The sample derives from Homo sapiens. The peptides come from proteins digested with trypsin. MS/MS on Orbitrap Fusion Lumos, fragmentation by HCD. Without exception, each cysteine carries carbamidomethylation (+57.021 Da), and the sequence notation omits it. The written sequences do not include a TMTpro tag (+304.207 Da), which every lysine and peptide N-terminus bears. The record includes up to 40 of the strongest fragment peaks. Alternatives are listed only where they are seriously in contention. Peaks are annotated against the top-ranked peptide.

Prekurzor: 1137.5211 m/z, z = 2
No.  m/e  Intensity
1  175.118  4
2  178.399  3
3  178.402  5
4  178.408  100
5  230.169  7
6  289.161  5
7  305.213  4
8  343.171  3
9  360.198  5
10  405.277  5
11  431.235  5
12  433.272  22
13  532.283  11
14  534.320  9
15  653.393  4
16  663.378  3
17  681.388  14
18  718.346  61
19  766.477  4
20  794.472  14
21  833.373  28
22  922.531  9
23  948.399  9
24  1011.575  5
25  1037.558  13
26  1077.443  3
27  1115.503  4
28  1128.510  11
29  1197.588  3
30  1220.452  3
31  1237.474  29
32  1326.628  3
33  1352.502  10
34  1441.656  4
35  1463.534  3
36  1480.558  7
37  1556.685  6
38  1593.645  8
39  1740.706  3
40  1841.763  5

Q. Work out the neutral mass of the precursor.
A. 2273.028 Da, the result of (m/z minus 1.00728) times 2.

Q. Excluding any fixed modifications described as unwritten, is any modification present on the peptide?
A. None.

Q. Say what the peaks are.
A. 718.346 = y8, 1237.474 = y12, 833.373 = y9, 433.272 = b1, 681.388 = b3, 794.472 = b4, 1037.558 = b6, 532.283 = y6, 1128.510 = parent-H2O^2, 1352.502 = y13, 922.531 = b5, 534.320 = b2, 948.399 = y10, 1593.645 = y15, 1480.558 = y14, 1556.685 = b10, 405.277 = a1, 360.198 = y4, 289.161 = y3, 431.235 = y5, 1841.763 = y17, 305.213 = cleaved tag, 175.118 = y1, 653.393 = a3, 766.477 = a4, 1441.656 = b9, 343.171 = y4-NH3, 1740.706 = y16, 1463.534 = y14-NH3, 663.378 = b3-H2O, 1077.443 = y11, 1326.628 = b8, 1220.452 = y12-NH3, 1197.588 = b7

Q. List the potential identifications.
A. QTFLQDCEDDGETAAGGR (prob. 99%)

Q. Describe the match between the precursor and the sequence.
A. Calculated m/z: 1137.5168; error: +3.8 ppm.